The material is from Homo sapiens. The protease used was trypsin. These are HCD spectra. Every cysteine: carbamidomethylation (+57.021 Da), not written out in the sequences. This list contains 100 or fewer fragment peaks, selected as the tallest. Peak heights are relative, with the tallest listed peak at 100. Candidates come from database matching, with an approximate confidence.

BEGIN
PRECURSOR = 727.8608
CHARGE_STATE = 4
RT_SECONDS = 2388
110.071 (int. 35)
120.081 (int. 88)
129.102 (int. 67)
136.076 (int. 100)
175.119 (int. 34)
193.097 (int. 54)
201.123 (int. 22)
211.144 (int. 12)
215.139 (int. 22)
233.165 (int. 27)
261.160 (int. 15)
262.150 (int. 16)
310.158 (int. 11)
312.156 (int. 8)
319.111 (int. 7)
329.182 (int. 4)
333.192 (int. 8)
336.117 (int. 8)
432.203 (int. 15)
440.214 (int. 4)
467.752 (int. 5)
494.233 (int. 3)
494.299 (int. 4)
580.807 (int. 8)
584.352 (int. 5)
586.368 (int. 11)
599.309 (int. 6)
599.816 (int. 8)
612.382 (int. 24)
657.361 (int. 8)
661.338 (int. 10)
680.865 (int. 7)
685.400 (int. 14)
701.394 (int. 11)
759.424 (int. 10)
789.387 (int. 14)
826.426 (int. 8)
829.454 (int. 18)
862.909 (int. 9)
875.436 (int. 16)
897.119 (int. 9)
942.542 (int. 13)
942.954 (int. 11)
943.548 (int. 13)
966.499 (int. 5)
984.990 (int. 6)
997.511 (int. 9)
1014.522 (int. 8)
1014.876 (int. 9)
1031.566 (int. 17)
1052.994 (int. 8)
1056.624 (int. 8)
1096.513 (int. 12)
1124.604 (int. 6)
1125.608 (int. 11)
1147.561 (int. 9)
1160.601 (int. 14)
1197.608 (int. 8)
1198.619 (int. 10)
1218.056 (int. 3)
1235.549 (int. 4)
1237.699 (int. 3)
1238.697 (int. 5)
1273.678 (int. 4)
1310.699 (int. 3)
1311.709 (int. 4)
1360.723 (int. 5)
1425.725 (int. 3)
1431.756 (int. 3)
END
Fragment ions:
  333.192 y2
  1031.566 y9
  1160.601 y10
  580.807 y10^2
  1273.678 y11
  1360.723 y12
  680.865 y12^2
  1431.756 y13
  336.117 b3
  1235.549 b11
  129.102 y1-H2O
  193.097 a2
  110.071 imm. H
  120.081 imm. F
  136.076 imm. Y
Match: GYDYGPHFQGILEASLEGDSGRLLWK
Assignment confidence: 0.90
Also possible: -
Modified residues: none | Chemical formula: C133H194N34O40 | Intensity explained: 43% | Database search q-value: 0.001 | Order not fixed by the main ion series: G1-D3, Y4-I11, L12-E13, G18-L24, W25-K26